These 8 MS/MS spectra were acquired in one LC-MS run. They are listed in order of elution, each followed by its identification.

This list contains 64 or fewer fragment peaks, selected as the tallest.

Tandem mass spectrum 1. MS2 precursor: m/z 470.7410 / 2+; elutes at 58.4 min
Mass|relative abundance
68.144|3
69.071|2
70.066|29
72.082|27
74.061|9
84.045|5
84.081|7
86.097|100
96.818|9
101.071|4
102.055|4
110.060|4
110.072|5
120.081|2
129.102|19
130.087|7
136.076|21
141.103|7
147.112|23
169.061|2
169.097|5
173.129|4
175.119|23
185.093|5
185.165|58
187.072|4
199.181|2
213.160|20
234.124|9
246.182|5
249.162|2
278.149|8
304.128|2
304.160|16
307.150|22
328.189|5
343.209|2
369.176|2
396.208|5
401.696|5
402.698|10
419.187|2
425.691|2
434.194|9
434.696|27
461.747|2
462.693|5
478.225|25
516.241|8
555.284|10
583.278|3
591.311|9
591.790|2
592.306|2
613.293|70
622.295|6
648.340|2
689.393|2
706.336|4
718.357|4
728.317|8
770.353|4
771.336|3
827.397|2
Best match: LVDPPDER
Posterior probability: 99%
PTMs: none
Peak assignments: 70.066 -> immonium P, 72.082 -> immonium V, 84.045 -> immonium E-H2O, 86.097 -> immonium L/I, 102.055 -> immonium E, 175.119 -> y(1), 185.165 -> a(2), 213.160 -> b(2), 304.160 -> y(2), 307.150 -> y(5)²⁺, 328.189 -> b(3), 419.187 -> y(3), 516.241 -> y(4), 613.293 -> y(5), 728.317 -> y(6)

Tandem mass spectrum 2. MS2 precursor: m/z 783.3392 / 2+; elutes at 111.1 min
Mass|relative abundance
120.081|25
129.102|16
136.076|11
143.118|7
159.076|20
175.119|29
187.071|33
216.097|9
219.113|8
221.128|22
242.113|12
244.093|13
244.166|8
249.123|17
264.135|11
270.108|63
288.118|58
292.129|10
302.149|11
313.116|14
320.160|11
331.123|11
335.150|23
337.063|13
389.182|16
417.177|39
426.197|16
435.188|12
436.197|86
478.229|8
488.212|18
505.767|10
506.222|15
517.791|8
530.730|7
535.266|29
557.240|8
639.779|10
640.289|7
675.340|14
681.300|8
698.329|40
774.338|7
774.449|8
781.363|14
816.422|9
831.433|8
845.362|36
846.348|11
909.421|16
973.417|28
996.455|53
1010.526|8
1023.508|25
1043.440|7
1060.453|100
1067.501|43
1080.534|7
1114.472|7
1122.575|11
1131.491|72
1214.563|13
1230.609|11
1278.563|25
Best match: DATFASQM(+15.99)YVTC(+57.02)R
Posterior probability: 99%
PTMs: oxidation on M8 and carbamidomethylation on C12
Peak assignments: 120.081 -> immonium F, 136.076 -> immonium Y, 159.076 -> a(2), 175.119 -> y(1), 187.071 -> b(2), 216.097 -> internal SQ, 219.113 -> internal FA, 221.128 -> internal TF-CO, 249.123 -> internal TF, 270.108 -> b(3)-H2O, 288.118 -> b(3), 302.149 -> internal ATF-H2O, 320.160 -> internal ATF, 335.150 -> y(2), 417.177 -> b(4)-H2O, 435.188 -> b(4), 436.197 -> y(3), 478.229 -> a(5), 488.212 -> b(5)-H2O, 506.222 -> b(5), 530.730 -> y(8)²⁺, 535.266 -> y(4), 557.240 -> y(9)-H2O²⁺, 639.779 -> y(10)²⁺, 681.300 -> y(5)-NH3, 698.329 -> y(5), 774.338 -> precursor-H2O²⁺, 781.363 -> y(6)-CH4SO, 845.362 -> y(6), 909.421 -> y(7)-CH4SO, 973.417 -> y(7), 996.455 -> y(8)-CH4SO, 1060.453 -> y(8), 1114.472 -> y(9)-NH3, 1131.491 -> y(9), 1214.563 -> y(10)-CH4SO, 1278.563 -> y(10)

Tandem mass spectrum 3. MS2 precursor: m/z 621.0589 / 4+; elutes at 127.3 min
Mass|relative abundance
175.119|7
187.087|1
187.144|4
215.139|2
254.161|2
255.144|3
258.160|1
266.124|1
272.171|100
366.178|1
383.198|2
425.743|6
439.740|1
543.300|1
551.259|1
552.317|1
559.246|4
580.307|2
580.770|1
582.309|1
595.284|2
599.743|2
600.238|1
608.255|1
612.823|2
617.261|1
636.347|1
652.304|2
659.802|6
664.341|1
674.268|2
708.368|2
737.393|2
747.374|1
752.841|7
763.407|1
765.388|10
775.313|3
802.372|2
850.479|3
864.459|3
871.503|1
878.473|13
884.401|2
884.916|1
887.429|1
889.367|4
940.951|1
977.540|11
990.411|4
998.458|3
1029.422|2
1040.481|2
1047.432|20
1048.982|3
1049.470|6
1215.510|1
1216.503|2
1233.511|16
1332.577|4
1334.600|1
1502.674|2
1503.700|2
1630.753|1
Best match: ITDLHQGIVWGTNTDATDRDPR
Posterior probability: 99%
PTMs: none
Peak assignments: 175.119 -> y(1), 187.144 -> a(2), 215.139 -> b(2), 254.161 -> y(2)-H2O, 255.144 -> y(2)-NH3, 266.124 -> internal HQ, 272.171 -> y(2), 366.178 -> internal DLH, 383.198 -> b(7)²⁺, 439.740 -> b(8)²⁺, 543.300 -> y(4), 552.317 -> a(5), 580.307 -> b(5), 580.770 -> y(10)²⁺, 582.309 -> b(10)²⁺, 659.802 -> y(12)²⁺, 708.368 -> b(6), 737.393 -> a(7), 747.374 -> b(7)-H2O, 752.841 -> y(13)²⁺, 765.388 -> b(7), 802.372 -> y(14)²⁺, 850.479 -> a(8), 878.473 -> b(8), 887.429 -> y(16)²⁺, 977.540 -> b(9)

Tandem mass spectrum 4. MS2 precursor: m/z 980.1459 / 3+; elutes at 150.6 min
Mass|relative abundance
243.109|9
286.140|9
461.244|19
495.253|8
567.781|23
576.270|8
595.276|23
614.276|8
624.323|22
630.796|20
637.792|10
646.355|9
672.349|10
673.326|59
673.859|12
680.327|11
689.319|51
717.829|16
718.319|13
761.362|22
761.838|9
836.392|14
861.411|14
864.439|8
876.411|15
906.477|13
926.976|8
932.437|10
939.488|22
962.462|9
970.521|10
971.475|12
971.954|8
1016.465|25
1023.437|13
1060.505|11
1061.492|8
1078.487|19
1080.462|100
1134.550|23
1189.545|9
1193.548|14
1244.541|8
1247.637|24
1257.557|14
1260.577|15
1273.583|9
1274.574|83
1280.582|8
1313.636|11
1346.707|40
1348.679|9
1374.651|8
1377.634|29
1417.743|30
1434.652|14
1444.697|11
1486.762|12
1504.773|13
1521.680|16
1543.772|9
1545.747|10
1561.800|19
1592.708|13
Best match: LAQAQAADHLDLVASGPSIGM(+15.99)DDEATAVR
Posterior probability: 90%
PTMs: oxidation on M21
Peak assignments: 495.253 -> b(5)-NH3, 567.781 -> b(11)²⁺, 624.323 -> b(12)²⁺, 646.355 -> y(6), 673.859 -> b(13)²⁺, 689.319 -> y(13)²⁺, 717.829 -> y(14)²⁺, 864.439 -> b(18)-H2O²⁺, 876.411 -> y(8), 1016.465 -> y(10)-CH4SO, 1023.437 -> y(9), 1080.462 -> y(10), 1134.550 -> b(11), 1193.548 -> y(11), 1247.637 -> b(12), 1280.582 -> y(12), 1313.636 -> y(26)²⁺, 1346.707 -> b(13), 1377.634 -> y(13), 1417.743 -> b(14), 1434.652 -> y(14), 1486.762 -> b(15)-H2O, 1504.773 -> b(15), 1521.680 -> y(15), 1543.772 -> b(16)-H2O, 1561.800 -> b(16), 1592.708 -> y(16)

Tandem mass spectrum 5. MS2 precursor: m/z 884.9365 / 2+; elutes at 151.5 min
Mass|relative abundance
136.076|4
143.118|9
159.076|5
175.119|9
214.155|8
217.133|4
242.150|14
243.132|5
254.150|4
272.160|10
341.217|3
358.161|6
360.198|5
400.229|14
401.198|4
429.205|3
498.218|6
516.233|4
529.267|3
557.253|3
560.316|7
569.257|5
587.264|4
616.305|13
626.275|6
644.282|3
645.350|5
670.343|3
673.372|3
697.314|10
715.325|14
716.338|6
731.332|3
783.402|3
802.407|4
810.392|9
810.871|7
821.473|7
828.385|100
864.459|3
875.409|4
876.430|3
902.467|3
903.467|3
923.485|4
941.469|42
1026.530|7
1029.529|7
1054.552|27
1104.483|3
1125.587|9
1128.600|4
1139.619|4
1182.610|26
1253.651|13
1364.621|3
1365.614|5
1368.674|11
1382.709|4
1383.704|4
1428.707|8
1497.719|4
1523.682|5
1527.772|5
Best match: SALEDAGALLPDSEPQR
Posterior probability: 99%
PTMs: none
Peak assignments: 159.076 -> b(2), 175.119 -> y(1), 242.150 -> internal GAL, 243.132 -> internal LE, 254.150 -> b(3)-H2O, 272.160 -> b(3), 358.161 -> internal LED, 400.229 -> y(3), 401.198 -> b(4), 498.218 -> b(5)-H2O, 516.233 -> b(5), 529.267 -> y(4), 569.257 -> b(6)-H2O, 587.264 -> b(6), 616.305 -> y(5), 626.275 -> b(7)-H2O, 644.282 -> b(7), 697.314 -> b(8)-H2O, 715.325 -> b(8), 731.332 -> y(6), 810.392 -> b(9)-H2O, 828.385 -> y(7), 876.430 -> precursor-NH3²⁺, 923.485 -> b(10)-H2O, 941.469 -> y(8), 1054.552 -> y(9), 1125.587 -> y(10), 1182.610 -> y(11), 1253.651 -> y(12), 1368.674 -> y(13), 1497.719 -> y(14)

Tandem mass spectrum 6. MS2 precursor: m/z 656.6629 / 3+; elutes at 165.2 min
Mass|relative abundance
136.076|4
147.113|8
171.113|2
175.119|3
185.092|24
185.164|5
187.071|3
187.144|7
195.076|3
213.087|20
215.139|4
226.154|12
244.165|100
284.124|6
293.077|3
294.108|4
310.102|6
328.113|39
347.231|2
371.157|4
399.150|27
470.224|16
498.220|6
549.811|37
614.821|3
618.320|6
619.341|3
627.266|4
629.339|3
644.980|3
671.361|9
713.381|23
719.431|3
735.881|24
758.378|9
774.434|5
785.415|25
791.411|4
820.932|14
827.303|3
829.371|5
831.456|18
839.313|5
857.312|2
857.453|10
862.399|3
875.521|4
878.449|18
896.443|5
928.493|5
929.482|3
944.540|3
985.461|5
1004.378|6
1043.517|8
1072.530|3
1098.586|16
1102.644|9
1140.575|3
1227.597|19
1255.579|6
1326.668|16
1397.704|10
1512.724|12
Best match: DPDAVELRPFDPSGLDPK
Posterior probability: 99%
PTMs: none
Peak assignments: 147.113 -> y(1), 171.113 -> internal AV, 185.092 -> a(2), 187.071 -> internal DA, 195.076 -> b(2)-H2O, 213.087 -> b(2), 226.154 -> y(2)-H2O, 244.165 -> y(2), 284.124 -> internal PDA, 310.102 -> b(3)-H2O, 328.113 -> b(3), 371.157 -> a(4), 399.150 -> b(4), 470.224 -> a(5), 498.220 -> b(5), 614.821 -> y(11)²⁺, 618.320 -> y(17)³⁺, 627.266 -> b(6), 671.361 -> y(12)²⁺, 713.381 -> y(7), 735.881 -> y(13)²⁺, 785.415 -> y(14)²⁺, 820.932 -> y(15)²⁺, 878.449 -> y(16)²⁺, 896.443 -> b(8), 1072.530 -> y(10), 1140.575 -> b(10)

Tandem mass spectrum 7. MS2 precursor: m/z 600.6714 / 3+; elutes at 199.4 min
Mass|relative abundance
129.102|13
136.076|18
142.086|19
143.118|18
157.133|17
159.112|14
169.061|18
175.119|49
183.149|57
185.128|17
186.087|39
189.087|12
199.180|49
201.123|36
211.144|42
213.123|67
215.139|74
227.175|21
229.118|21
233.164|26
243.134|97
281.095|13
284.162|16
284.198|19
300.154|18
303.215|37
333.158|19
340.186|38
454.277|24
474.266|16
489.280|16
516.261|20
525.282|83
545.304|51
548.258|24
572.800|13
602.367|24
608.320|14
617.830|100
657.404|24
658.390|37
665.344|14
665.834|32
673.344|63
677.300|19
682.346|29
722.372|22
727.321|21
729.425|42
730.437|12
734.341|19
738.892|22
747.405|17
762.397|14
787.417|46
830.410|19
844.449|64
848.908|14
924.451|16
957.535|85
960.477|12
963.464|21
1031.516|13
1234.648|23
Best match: LLPLEPDDLHQLLQR
Posterior probability: 99%
PTMs: none
Peak assignments: 175.119 -> y(1), 199.180 -> a(2), 227.175 -> b(2), 340.186 -> internal PLE, 454.277 -> y(7)²⁺, 525.282 -> y(13)³⁺, 617.830 -> y(10)²⁺, 657.404 -> y(5), 673.344 -> y(11)-H2O²⁺, 682.346 -> y(11)²⁺, 738.892 -> y(12)²⁺, 787.417 -> y(13)²⁺, 1234.648 -> y(10)

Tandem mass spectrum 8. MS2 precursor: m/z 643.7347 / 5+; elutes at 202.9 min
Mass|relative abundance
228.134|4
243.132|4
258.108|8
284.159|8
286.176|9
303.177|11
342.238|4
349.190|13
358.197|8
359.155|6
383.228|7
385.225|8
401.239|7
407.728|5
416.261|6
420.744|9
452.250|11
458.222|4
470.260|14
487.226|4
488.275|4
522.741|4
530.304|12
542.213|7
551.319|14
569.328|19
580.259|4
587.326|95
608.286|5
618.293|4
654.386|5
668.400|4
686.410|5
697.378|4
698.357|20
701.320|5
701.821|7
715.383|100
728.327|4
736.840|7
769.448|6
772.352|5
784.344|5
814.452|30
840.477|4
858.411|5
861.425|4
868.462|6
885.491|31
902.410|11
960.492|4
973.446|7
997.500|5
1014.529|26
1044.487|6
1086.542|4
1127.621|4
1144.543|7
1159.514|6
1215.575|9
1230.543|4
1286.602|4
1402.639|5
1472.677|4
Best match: SVVTTVVTAADAAGRFPSQNDLEAVQGNIQR
Posterior probability: 90%
PTMs: none
Peak assignments: 228.134 -> internal VQ, 243.132 -> internal LE, 258.108 -> internal AAD, 286.176 -> b(3), 303.177 -> y(2), 358.197 -> y(6)²⁺, 359.155 -> internal TAAD, 401.239 -> internal VVTT, 407.728 -> y(7)²⁺, 416.261 -> y(3), 470.260 -> b(5)-H2O, 488.275 -> b(5), 530.304 -> y(4), 569.328 -> b(6)-H2O, 587.326 -> y(5), 668.400 -> b(7)-H2O, 686.410 -> b(7), 698.357 -> y(6)-NH3, 715.383 -> y(6), 769.448 -> b(8)-H2O, 814.452 -> y(7), 840.477 -> b(9)-H2O, 868.462 -> y(8)-NH3, 885.491 -> y(8), 997.500 -> y(9)-NH3, 1014.529 -> y(9), 1127.621 -> y(10)

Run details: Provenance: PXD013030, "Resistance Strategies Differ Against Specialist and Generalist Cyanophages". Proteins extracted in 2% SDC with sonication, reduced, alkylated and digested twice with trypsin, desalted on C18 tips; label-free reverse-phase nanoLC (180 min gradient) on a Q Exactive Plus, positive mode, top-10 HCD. Recorded for this sample: organism: Synechococcus; treatment: uninfected. Protease used: trypsin. Frag. method: HCD.